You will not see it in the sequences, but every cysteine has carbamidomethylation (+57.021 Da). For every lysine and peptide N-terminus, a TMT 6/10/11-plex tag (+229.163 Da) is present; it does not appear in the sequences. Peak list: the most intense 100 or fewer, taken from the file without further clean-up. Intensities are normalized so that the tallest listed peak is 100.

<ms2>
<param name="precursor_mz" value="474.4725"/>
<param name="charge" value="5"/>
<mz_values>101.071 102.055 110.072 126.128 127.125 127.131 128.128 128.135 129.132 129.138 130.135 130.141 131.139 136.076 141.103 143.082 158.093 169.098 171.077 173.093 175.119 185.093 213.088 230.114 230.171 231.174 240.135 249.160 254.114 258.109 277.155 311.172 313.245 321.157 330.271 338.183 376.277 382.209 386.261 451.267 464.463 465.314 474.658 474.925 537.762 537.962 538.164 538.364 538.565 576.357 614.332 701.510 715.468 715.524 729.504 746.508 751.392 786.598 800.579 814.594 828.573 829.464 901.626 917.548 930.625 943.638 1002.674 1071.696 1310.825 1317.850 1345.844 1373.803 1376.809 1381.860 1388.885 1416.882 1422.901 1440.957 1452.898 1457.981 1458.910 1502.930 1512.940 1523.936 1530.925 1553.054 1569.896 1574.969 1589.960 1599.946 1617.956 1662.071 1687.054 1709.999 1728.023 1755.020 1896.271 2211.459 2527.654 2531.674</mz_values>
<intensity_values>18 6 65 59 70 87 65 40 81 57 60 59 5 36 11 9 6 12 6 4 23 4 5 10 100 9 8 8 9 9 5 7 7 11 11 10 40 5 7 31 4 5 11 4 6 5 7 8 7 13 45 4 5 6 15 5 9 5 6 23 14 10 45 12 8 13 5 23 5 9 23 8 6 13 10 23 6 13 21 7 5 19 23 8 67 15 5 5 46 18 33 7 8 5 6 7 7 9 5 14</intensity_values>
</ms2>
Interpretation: EKSNAKANSHYLYR, 99%
Modifications: only the fixed ones
Theoretical neutral mass: 2367.3268 Da
Precursor mass error: -0.3 ppm
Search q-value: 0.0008
Protein: Zinc finger protein 644 (ZNF644, Q9H582)
Position in protein: 728-741
Taxon: Homo sapiens
Precursor neutral mass: 2367.326 Da
Order taken from the database: E1-N4, A5-K6
Assigned peaks:
E immonium 102.06
H immonium 110.07
reporter ion 126.13
reporter ion 127.13
reporter ion 127.13
reporter ion 128.13
reporter ion 128.14
reporter ion 129.13
reporter ion 129.14
reporter ion 130.14
reporter ion 130.14
reporter ion 131.14
Y immonium 136.08
y1-NH3 158.09
y1 175.12
whole tag 230.17
whole tag iso1 231.17
y2-NH3 321.16
y2 338.18
y3 451.27
y4 614.33
y5 751.39
b4 917.55
a6 1317.85
b6 1345.84
a7 1388.89
b7 1416.88
a8 1502.93
b8 1530.93
a9 1589.96
b9-H2O 1599.95
b9 1617.96
b10 1755.02

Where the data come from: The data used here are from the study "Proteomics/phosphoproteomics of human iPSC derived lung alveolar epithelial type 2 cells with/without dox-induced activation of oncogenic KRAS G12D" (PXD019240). Sample species: Homo sapiens. Experimental condition: strain: iPSC line with NKX2-1 GFP and SFTPC tdTomato reporters; material: iPSC-derived alveolar epithelial type 2 cells; genotype: doxycycline-inducible KRAS G12D in AAVS1; extract: whole proteome; tmt mix: doxycycline vs vehicle. The peptides result from digestion with trypsin. Mass spectrometer used: Q Exactive HF-X. Note that fragments of known charge are reported as if singly charged.